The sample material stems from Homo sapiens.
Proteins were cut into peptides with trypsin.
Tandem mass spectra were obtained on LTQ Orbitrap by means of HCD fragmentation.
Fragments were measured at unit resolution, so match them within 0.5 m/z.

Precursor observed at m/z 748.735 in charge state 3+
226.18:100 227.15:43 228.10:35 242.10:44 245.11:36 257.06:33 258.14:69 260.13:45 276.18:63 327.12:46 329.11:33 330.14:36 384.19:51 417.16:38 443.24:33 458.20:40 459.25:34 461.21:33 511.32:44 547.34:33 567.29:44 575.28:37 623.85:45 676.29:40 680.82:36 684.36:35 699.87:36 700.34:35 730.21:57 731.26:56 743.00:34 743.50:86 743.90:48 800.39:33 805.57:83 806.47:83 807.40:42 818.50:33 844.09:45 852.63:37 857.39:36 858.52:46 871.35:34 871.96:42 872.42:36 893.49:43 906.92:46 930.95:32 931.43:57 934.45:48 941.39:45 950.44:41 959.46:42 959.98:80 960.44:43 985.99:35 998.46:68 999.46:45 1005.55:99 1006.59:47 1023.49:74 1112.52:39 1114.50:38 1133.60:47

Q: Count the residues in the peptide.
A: 21 residues in total.

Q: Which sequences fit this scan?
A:
1. TPKGPSSVEDIKAKMQASIEK (prob. 99%)

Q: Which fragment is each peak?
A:
276.18,y2
547.34,y5
934.45,y8
1005.55,y9
1133.60,y10
567.29,y10++
623.85,y11++
931.43,y17++
959.98,y18++
1023.49,y19++
327.12,b3
384.19,b4
998.46,b10
743.00,p-H2O+++
999.46,b10 isotope
1006.59,y9 isotope

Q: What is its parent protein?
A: Nucleophosmin (NPM1, P06748), residues 237 to 257.

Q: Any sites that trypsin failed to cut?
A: Total missed: 3 (after K3, K12 and K14).

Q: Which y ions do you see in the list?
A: y2, y5, y8, y9, y10, y11, y17, y18 and y19.

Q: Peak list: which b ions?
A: b3, b4 and b10.